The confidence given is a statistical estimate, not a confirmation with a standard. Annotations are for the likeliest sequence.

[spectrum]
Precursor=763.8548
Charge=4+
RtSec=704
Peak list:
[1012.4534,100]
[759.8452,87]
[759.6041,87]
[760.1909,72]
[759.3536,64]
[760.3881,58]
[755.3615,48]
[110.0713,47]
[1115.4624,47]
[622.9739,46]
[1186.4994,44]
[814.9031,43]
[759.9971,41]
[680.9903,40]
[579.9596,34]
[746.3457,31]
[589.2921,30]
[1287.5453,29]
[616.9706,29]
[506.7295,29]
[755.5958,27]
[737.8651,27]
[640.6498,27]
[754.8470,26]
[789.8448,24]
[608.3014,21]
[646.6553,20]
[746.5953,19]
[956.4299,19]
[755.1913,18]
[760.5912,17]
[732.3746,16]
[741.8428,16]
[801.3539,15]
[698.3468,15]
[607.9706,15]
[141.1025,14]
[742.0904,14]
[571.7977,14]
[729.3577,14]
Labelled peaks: 1012.4534 y9 | 759.6041 precursor-NH3++++ | 759.3536 precursor-H2O++++ | 110.0713 Imm-H | 1115.4624 y10 | 622.9739 b18+++ | 1186.4994 y11 | 814.9031 b16++ | 680.9903 b20+++ | 589.2921 b17+++ | 1287.5453 y12 | 506.7295 y9++ | 737.8651 b14++ | 789.8448 y15++ | 646.6553 b19+++ | 801.3539 y7 | 698.3468 y6 | 141.1025 a2 | 571.7977 b10++ | 729.3577 b14-NH3++
Candidate peptides:
* APKLRKCQNCGSSTPGHTACPNCGTYTTR 90%
Modified residues: none | Monoisotopic mass: 3051.3895 Da | Backbone bonds with an ion: 9 of 28 | Protein: Large ribosomal subunit protein bL32 (rpmF, B2UMG0) | Residues: 24-52 | Measured neutral mass: 3051.390 Da | Order not shown by the fragments: A1-C10, G11-T14, P15-G16, P21-N22, G24-R29

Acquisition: Biological source: Akkermansia muciniphila ATCC BAA-835. Conditions of this sample: strain: MucT (ATCC BAA-835); material: cells; medium: basal medium; treatment: vehicle control; time: 12 h. The digesting enzyme was trypsin. Acquisition: HCD on Orbitrap Exploris 480.